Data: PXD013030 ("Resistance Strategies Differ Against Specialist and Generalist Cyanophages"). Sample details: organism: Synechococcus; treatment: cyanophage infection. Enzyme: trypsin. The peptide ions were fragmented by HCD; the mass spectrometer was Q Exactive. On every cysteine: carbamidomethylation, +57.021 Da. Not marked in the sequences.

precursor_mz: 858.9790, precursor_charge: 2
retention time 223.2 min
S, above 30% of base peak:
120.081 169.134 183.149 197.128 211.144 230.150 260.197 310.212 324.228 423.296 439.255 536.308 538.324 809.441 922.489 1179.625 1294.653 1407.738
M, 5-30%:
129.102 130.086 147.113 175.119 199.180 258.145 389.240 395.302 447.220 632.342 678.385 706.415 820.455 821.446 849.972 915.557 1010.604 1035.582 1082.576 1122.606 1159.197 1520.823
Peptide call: VPLLN[+0.9840]GSLTDAVFELK, 0.99
Modified residues: deamidation on N5 | Error: +5.2 ppm | Matched intensity: 88% | Backbone bonds with an ion: 15 of 15 | Order taken from the database: none
Matched peaks: y1 147.113; y2 260.197; y3 389.240; y4 536.308; y6 706.415; y7 821.446; y8 922.489; y9 1035.582; y10 1122.606; y11 1179.625; y12 1294.653; y13 1407.738; y14 1520.823; y15^2+ 809.441; b2 197.128; b3 310.212; b4 423.296; b5 538.324; b11 1082.576; y1-H2O 129.102; y1-NH3 130.086; a2 169.134; a4 395.302; parent-H2O^2+ 849.972; int(PL-CO) 183.149; int(PL) 211.144; int(GSL) 258.145; int(PLL) 324.228; int(PLLN[+0.9840]) 439.255; int(AVFE) 447.220; immonium F 120.081